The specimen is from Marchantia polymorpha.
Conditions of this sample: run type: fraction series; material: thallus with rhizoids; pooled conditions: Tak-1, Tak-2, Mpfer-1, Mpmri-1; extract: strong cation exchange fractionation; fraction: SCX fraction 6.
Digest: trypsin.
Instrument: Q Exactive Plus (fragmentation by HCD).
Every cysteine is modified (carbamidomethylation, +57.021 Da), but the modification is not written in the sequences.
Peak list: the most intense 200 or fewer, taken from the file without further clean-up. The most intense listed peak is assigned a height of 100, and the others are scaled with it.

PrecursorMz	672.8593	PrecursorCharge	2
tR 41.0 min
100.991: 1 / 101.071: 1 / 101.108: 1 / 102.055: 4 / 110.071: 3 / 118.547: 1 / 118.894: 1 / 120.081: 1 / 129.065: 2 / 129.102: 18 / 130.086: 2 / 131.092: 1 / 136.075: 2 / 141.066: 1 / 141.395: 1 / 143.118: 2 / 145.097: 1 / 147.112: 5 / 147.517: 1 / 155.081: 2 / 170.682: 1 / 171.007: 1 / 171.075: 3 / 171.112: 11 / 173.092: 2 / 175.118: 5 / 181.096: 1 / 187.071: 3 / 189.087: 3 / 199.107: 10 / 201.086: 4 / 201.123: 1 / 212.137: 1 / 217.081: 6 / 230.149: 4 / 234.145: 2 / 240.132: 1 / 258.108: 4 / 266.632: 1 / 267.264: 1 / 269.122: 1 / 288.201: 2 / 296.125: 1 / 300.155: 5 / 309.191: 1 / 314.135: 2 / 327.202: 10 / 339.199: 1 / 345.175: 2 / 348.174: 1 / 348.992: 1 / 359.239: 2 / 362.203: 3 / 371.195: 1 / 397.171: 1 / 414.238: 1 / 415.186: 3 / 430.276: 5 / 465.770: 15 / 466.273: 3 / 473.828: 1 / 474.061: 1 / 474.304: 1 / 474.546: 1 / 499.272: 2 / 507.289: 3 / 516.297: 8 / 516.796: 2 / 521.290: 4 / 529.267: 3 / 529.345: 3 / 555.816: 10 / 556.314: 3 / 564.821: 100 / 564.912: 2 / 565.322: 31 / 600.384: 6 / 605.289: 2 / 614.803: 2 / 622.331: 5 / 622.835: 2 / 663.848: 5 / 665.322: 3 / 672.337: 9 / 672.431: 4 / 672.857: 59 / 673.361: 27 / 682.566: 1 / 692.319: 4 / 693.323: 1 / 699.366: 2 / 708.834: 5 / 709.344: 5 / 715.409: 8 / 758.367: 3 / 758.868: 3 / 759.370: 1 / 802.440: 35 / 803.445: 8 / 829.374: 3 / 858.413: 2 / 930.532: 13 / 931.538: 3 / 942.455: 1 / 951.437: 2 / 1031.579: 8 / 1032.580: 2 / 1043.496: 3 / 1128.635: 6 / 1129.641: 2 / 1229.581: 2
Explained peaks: 175.118 [y1], 288.201 [y2], 359.239 [y3], 430.276 [y4], 529.345 [y5], 600.384 [y6], 715.409 [y7], 802.440 [y8], 930.532 [y9], 465.770 [y9++], 1031.579 [y10], 516.297 [y10++], 1128.635 [y11], 564.821 [y11++], 622.331 [y12++], 217.081 [b2], 314.135 [b3], 415.186 [b4], 529.267 [b11++], 507.289 [y10-H2O++], 555.816 [y11-H2O++], 296.125 [b3-H2O], 397.171 [b4-H2O], 189.087 [a2], 663.848 [precursor-H2O++], 672.857 [precursor++], 181.096 [PT-H2O internal], 187.071 [DA internal], 199.107 [PT internal], 212.137 [TK-H2O internal], 230.149 [TK internal], 309.191 [PTK-H2O internal], 327.202 [PTK internal], 101.108 [imm K], 466.273 [y9++ isotope], 516.796 [y10++ isotope], 556.314 [y11-H2O++ isotope], 565.322 [y11++ isotope], 622.835 [y12++ isotope], 673.361 [precursor++ isotope], 803.445 [y8 isotope], 931.538 [y9 isotope], 1032.580 [y10 isotope], 1129.641 [y11 isotope]
Best match: TDPTKSDAVAALR, 99%
Chemical formula: C56H97N17O21 | Monoisotopic mass: 1343.7045 Da | Matched intensity: 72% | Cleavages seen: 12 of 12 | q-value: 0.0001 | Order not shown by the fragments: none
Probable second peptide in the scan: LGEAEVSTGQTLHSGADQSK [z=3] - 147.112 [y1], 171.112 [b2], 234.145 [y2], 300.155 [b3], 362.203 [y3], 605.289 [y6], 692.319 [y7], 829.374 [y8]